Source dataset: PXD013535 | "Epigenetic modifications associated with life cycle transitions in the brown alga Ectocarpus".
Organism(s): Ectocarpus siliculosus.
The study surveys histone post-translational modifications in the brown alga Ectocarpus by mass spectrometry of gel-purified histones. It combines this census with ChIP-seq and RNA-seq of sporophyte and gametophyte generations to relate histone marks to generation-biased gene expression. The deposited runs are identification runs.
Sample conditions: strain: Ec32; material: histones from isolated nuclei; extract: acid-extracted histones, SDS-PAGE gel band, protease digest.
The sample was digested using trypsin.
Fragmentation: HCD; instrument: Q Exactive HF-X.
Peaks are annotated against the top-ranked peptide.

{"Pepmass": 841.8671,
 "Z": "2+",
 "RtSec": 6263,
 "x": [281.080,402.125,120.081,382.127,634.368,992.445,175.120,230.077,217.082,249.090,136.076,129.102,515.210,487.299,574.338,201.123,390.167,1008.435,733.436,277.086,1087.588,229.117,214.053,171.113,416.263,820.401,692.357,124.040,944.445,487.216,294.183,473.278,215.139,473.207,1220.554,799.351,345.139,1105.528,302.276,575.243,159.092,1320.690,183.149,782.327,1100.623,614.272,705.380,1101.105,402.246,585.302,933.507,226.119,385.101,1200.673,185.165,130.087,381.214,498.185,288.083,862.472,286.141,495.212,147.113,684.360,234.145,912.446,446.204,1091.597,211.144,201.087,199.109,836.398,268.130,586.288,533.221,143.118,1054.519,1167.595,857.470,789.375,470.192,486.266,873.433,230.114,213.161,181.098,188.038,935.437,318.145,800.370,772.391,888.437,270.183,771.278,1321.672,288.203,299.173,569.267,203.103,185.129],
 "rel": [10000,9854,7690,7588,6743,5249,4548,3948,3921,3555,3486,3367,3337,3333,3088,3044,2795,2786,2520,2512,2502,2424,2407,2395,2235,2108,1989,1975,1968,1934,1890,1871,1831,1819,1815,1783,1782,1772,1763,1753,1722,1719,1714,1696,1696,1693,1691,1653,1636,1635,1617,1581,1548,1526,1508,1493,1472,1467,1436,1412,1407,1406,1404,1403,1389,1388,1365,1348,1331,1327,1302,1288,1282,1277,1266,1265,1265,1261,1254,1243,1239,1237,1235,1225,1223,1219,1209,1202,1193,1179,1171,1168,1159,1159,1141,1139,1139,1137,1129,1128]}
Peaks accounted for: 281.080 (y2+ +M(ox)D), 382.127 (y3+ +T), 495.212 (y4+ +L), 230.077 (b2+ +ND), 402.125 (b4+ +GD), 515.210 (b5+ +I), 614.272 (b6+ +V), 799.351 (b8+ +NA), 912.446 (b9+ +I), 217.082 (y2-CH4SO+), 385.101 (b4-NH3+), 498.185 (b5-NH3+), 782.327 (b8-NH3+), 487.216 (a5+), 286.141 (int. GDI), 288.083 (int. DGD), 299.173 (int. NAI), 390.167 (int. IM(ox)E), 446.204 (int. NAIM(ox))
Peptide: NDGDIVNAIM(ox)ELTM(ox)D
Match probability: 0.99
Alternatives: none
Modified residues: oxidation on M10 and oxidation on M14
Elemental formula: C67H111N17O29S2
Mass error: +1.3 ppm
Matched intensity: 28%
Bond coverage: 9 of 14
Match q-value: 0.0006
Protein match: NAC-A/B domain-containing protein (Esi_0282_0008, D7FUX7)
Precursor neutral mass: 1681.720 Da
Stretches of unproven order: N1-D2, G3-D4, N7-A8, M10-E11, M14-D15
Probable second peptide in the scan: GM(ox)PTSLWVSTTQDLGDDMTANLR, 3+, precursor 842.39. Ions: 175.120 (y1+), 288.203 (y2+), 402.246 (y3+), 820.401 (y7+), 992.445 (y9+), 1105.528 (y10+), 1220.554 (y11+)